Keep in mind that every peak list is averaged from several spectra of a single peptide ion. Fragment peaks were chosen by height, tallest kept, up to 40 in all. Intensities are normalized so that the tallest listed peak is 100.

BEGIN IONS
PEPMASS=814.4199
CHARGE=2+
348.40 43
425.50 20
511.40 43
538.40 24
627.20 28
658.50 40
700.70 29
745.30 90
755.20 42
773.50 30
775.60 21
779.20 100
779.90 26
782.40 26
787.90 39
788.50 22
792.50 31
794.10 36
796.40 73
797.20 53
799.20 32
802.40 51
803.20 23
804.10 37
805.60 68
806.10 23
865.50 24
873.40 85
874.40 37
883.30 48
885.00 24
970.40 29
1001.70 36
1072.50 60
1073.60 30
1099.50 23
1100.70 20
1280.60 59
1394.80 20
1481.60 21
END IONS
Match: DILTLAQGASFYNSK [secure]
Mods: none | Formula: C73H114N18O24 | Calculated mass: 1626.8253 Da | Intensity explained: 57% | Bond coverage: 10 of 14 | Protein match: SWI/SNF global transcription activator complex subunit snf59 (snf59, O74792) | Residues: 474-488 | Residues whose order the peaks leave open: D1-I2, L3-L5, G8-A9
Assignments: y3 +NSK 348.40; y4 +Y 511.40; y5 +F 658.50; y6 +S 745.30; y8 +GA 873.40; y9 +Q 1001.70; y10 +A 1072.50; y13²⁺ +LTL 700.70; b6 627.20; b7 +Q 755.20; b9 +GA 883.30; b10 +S 970.40; b12 +FY 1280.60; b13 +N 1394.80; b14 +S 1481.60; b5-H2O 538.40; b9-H2O 865.50; b11-H2O 1099.50; p-H2O²⁺ 805.60; y8 isotope 874.40; y10 isotope 1073.60; b11-H2O isotope 1100.70

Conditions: Organism of origin: Schizosaccharomyces pombe. Peptides were fragmented with CID. The fragment scans are low resolution (about ±0.5 m/z).